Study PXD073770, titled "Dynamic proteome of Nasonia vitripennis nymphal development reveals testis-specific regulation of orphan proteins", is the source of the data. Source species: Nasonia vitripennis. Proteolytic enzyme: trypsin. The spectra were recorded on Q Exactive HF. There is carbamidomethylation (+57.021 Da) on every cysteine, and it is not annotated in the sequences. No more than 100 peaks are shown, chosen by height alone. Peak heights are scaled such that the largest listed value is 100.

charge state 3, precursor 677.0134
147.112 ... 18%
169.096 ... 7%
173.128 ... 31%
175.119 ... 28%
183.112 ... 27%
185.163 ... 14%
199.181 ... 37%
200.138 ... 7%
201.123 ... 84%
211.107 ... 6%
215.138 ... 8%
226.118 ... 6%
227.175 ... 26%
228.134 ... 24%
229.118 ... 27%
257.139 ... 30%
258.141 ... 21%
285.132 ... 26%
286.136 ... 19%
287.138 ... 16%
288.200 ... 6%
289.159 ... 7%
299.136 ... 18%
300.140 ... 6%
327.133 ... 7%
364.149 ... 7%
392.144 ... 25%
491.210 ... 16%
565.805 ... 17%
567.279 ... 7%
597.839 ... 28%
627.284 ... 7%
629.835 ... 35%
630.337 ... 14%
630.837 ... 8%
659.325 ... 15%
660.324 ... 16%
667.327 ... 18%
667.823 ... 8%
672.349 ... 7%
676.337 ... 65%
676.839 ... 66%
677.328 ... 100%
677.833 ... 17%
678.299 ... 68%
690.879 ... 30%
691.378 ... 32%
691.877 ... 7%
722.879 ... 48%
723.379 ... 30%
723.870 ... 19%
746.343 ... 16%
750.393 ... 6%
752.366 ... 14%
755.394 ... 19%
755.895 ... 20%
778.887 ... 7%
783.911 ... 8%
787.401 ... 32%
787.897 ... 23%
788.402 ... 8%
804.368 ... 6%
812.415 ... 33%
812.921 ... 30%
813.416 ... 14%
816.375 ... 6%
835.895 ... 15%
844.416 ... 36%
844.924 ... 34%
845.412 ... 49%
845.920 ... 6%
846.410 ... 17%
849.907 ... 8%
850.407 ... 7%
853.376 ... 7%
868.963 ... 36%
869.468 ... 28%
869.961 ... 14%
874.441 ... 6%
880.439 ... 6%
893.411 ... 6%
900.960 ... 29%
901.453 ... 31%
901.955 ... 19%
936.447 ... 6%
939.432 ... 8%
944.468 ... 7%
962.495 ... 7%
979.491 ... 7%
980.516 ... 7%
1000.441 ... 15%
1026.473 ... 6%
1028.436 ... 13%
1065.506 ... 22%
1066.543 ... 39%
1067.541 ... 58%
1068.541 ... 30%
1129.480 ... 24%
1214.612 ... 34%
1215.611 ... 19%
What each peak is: 175.119 -> y1 | 565.805 -> y9²⁺ | 629.835 -> y10²⁺ | 722.879 -> y11²⁺ | 787.401 -> y12²⁺ | 844.416 -> y13²⁺ | 900.960 -> y14²⁺ | 229.118 -> b2 | 597.839 -> y10-CH4SO²⁺ | 690.879 -> y11-CH4SO²⁺ | 755.394 -> y12-CH4SO²⁺ | 778.887 -> y12-NH3²⁺ | 812.415 -> y13-CH4SO²⁺ | 835.895 -> y13-NH3²⁺ | 868.963 -> y14-CH4SO²⁺ | 211.107 -> b2-H2O | 567.279 -> b5-H2O | 1028.436 -> b8-H2O | 201.123 -> a2 | 630.337 -> y10²⁺ iso1 | 630.837 -> y10²⁺ iso2 | 691.378 -> y11-CH4SO²⁺ iso1 | 691.877 -> y11-CH4SO²⁺ iso2 | 723.379 -> y11²⁺ iso1 | 755.895 -> y12-CH4SO²⁺ iso1 | 787.897 -> y12²⁺ iso1 | 788.402 -> y12²⁺ iso2 | 812.921 -> y13-CH4SO²⁺ iso1 | 813.416 -> y13-CH4SO²⁺ iso2 | 844.924 -> y13²⁺ iso1 | 869.468 -> y14-CH4SO²⁺ iso1
Suggested sequence: EVLNEWQM(ox)RPQQLVSR
Confidence: 0.90
Monoisotopic mass: 2028.0211 Da
Mass error: -1.3 ppm
Explained intensity: 37%
Cleavages seen: 7 of 15
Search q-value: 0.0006
Source protein: Nucleoside phosphorylase domain-containing protein (100123316, A0A7M7IZJ1)
Location: 342-357
Protein's organism: Nasonia vitripennis
Residues whose order the peaks leave open: E1-V2, M8-S15